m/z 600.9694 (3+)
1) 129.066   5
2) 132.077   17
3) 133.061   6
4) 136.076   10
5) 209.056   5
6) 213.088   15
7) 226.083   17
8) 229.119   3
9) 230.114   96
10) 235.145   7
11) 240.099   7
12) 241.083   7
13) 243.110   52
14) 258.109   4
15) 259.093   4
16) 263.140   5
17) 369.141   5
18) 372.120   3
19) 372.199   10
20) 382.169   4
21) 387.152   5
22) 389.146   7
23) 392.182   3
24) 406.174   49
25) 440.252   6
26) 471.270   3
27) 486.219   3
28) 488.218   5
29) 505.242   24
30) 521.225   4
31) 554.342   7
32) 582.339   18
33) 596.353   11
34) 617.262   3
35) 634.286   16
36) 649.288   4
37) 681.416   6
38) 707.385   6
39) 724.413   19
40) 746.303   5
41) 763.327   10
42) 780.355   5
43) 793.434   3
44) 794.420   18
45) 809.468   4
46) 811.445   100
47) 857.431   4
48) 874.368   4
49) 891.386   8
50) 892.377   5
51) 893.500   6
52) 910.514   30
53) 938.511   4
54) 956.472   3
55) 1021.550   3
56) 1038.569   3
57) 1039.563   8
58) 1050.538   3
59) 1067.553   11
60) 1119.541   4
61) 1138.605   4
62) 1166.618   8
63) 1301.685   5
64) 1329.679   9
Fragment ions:
m/z 133.061: y1
m/z 230.114: y2
m/z 440.252: y4
m/z 596.353: y5
m/z 724.413: y6
m/z 811.445: y7
m/z 910.514: y8
m/z 1038.569: y9
m/z 243.110: b2
m/z 406.174: b3
m/z 505.242: b4
m/z 634.286: b5
m/z 763.327: b6
m/z 891.386: b7
m/z 213.088: y2-NH3
m/z 707.385: y6-NH3
m/z 793.434: y7-H2O
m/z 794.420: y7-NH3
m/z 1021.550: y9-NH3
m/z 226.083: b2-NH3
m/z 389.146: b3-NH3
m/z 488.218: b4-NH3
m/z 617.262: b5-NH3
m/z 746.303: b6-NH3
m/z 874.368: b7-NH3
m/z 229.119: int VE
m/z 235.145: int YV-CO
m/z 240.099: int EQ-H2O
m/z 241.083: int EE-H2O
m/z 258.109: int EQ
m/z 259.093: int EE
m/z 263.140: int YV
m/z 369.141: int EEQ-H2O
m/z 372.199: int SQR
m/z 387.152: int EEQ
m/z 392.182: int YVE
m/z 471.270: int VSQR
m/z 486.219: int VEEQ
m/z 521.225: int YVEE
m/z 136.076: Y immonium
Peptide: NQYVEEQVSQRPLPN
Reliability: 0.99
Other candidates: none in contention
Mods: none; Error: +3.4 ppm; Bonds covered: 12 of 14; Stretches of unproven order: N1-Q2, P12-L13

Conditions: organism=Homo sapiens. For these spectra the fragmentation method was HCD.